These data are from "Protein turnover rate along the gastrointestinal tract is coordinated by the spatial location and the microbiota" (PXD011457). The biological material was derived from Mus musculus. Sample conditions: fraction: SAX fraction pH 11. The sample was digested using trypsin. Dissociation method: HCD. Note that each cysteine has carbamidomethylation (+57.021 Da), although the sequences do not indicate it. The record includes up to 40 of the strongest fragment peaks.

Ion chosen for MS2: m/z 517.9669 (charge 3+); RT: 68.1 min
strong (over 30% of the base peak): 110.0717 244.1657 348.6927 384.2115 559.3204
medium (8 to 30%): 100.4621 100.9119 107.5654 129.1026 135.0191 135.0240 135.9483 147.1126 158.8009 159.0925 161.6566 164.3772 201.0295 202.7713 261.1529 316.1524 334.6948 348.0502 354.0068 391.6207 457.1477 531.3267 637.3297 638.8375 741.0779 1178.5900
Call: TRTSLHALTVDLPK - fairly confident
Monoisotopic mass: 1550.8780 Da
From protein: FERM, ARHGEF and pleckstrin domain-containing protein 2 (Farp2, Q91VS8)
Residues: 372-385
Precursor neutral mass: 1550.879 Da
Residues whose order the peaks leave open: T1-L5, L8-L12
Annotated peaks:
110.0717,immonium H
129.1026,y1-H2O
147.1126,y1
244.1657,y2
316.1524,int TVD
348.6927,b6(2+)
384.2115,b7(2+)
531.3267,a5
559.3204,b5